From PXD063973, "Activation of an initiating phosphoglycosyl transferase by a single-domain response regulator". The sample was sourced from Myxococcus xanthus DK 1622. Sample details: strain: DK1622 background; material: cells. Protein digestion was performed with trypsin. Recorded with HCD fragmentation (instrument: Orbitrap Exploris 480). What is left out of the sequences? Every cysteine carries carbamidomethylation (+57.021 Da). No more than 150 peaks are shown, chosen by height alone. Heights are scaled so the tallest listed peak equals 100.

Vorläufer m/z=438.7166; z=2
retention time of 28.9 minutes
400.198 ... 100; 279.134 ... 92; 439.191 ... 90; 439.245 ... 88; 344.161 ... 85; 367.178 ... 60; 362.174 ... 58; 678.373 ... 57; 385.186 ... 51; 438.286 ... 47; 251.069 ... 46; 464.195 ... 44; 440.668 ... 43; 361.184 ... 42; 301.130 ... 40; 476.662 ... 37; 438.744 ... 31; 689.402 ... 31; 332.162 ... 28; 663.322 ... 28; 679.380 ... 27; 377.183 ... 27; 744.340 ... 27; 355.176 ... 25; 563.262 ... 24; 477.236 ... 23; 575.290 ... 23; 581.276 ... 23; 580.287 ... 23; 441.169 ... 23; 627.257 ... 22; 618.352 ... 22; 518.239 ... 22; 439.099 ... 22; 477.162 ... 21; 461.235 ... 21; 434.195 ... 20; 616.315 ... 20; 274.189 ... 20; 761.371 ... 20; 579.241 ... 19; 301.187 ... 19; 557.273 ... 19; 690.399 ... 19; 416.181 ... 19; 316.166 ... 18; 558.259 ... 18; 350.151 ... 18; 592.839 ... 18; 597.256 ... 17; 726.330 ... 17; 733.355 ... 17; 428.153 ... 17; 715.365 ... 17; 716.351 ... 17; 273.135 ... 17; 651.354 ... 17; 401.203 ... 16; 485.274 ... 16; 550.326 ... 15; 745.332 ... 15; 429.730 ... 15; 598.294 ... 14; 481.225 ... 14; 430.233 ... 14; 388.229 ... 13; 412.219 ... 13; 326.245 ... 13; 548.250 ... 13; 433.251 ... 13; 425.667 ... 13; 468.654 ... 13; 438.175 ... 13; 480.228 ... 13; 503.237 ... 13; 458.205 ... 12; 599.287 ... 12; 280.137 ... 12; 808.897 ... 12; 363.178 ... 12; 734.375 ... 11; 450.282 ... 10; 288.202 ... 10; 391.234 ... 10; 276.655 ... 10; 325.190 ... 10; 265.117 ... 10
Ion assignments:
279.134 → y2 +YP
477.236 → y4 +PT
663.322 → y5 +W
400.198 → b3 +VNW
598.294 → b5 +PT
761.371 → b6 +Y
362.174 → y3-H2O
480.228 → b4-NH3
580.287 → b5-H2O
581.276 → b5-NH3
744.340 → b6-NH3
367.178 → WPT-H2O internal
385.186 → WPT internal
548.250 → WPTY internal
280.137 → y2 isotope
363.178 → y3-H2O isotope
401.203 → b3 isotope
Assignment: VNWPTYP
Conf.: 0.85
Mods: none
Chemical formula: C43H57N9O11
Theoretical neutral mass: 875.4178 Da
Backbone bonds with an ion: 4 of 6
From protein: Pyruvate dehydrogenase E1 component subunit alpha (pdhA, Q1D8Y8)
Neutral mass: 875.419 Da